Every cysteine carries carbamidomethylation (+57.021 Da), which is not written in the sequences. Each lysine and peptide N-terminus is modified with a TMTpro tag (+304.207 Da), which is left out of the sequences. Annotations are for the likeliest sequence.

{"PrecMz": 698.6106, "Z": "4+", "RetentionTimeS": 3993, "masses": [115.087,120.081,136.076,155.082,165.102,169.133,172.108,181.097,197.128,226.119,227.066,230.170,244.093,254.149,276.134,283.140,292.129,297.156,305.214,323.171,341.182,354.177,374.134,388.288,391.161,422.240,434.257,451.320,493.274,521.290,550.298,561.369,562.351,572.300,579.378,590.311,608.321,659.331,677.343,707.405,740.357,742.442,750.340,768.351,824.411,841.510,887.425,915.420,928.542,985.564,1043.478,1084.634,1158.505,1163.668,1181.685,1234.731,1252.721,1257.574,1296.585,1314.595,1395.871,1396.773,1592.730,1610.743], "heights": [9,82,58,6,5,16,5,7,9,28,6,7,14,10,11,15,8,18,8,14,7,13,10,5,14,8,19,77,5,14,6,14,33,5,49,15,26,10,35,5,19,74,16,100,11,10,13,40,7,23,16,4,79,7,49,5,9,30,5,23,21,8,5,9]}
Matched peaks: y1 = 451.320, y2 = 579.378, y3 = 742.442, y4 = 841.510, y5 = 928.542, y6 = 985.564, y7 = 1084.634, y8 = 1181.685, y9 = 1252.721, b1 = 434.257, b2 = 521.290, b3 = 608.321, b4 = 768.351, b5 = 915.420, b6 = 1043.478, b7 = 1158.505, b8 = 1257.574, b9 = 1314.595, b12 = 1610.743, y2-H2O = 561.369, y2-NH3 = 562.351, y8-H2O = 1163.668, b3-H2O = 590.311, b4-H2O = 750.340, b9-H2O = 1296.585, b12-H2O = 1592.730, a4 = 740.357, a5 = 887.425, int GP = 155.082, int PV-CO = 169.133, int PV = 197.128, int PQ = 226.119, int QD = 244.093, int VGP = 254.149, int FQ = 276.134, int GPQ = 283.140, int YQ = 292.129, int PQA = 297.156, int PVGS = 341.182, int GPQA = 354.177, int FQD = 391.161, int PQAPV = 493.274, int PQAPVG = 550.298, Imm-F = 120.081, Imm-Y = 136.076, intact tag = 305.214
Candidate: ESSCFQDVGPQAPVGSVYQK 99%
Modifications: only the fixed ones
Molecular formula: C110[13C]14H193N27[15N]4O39S
Calculated mass: 2790.4144 Da
Mass error: -0.4 ppm
Share of listed intensity explained: 86%
Organism: Rattus norvegicus
Neutral mass: 2790.413 Da
Order taken from the database: P10-Q11

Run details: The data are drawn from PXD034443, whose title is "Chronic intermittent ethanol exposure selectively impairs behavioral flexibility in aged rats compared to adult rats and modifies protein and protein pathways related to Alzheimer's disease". Species of origin: Rattus norvegicus. The peptides come from proteins digested with trypsin. Recorded on Q Exactive HF.